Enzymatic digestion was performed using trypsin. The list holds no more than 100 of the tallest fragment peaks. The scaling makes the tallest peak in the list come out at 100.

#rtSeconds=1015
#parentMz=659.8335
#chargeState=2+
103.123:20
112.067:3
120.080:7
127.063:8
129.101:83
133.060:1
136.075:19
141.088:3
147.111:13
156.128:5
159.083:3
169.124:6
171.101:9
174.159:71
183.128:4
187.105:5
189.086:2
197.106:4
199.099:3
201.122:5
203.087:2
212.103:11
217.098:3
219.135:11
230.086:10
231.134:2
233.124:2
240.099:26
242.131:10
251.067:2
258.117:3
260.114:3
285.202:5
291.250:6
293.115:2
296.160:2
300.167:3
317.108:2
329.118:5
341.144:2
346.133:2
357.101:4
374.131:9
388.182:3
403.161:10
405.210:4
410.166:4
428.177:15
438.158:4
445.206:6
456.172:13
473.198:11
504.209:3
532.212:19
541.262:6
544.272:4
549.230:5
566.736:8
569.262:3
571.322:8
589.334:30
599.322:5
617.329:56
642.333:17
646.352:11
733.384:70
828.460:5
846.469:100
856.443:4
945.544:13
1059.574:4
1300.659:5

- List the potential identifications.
  GSDNVISIQTER (0.99)

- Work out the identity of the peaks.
  317.108 -> int SDN, 346.133 -> a4, 357.101 -> b4-NH3, 374.131 -> b4, 388.182 -> y3-NH3, 405.210 -> y3, 445.206 -> a5, 456.172 -> b5-NH3, 473.198 -> b5, 569.262 -> b6-NH3, 646.352 -> y5, 733.384 -> y6, 828.460 -> y7-H2O, 846.469 -> y7, 945.544 -> y8, 1059.574 -> y9

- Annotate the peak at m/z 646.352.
  The signal at m/z 646.352 corresponds to y5, namely the last 5 residues (IQTER), charge 1+.

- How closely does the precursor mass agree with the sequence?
  Compared with the calculated m/z (659.8335), the error amounts to 0.0 ppm.

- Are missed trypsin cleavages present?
  There are none.

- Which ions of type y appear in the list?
  y3, y5, y6, y7, y8 and y9.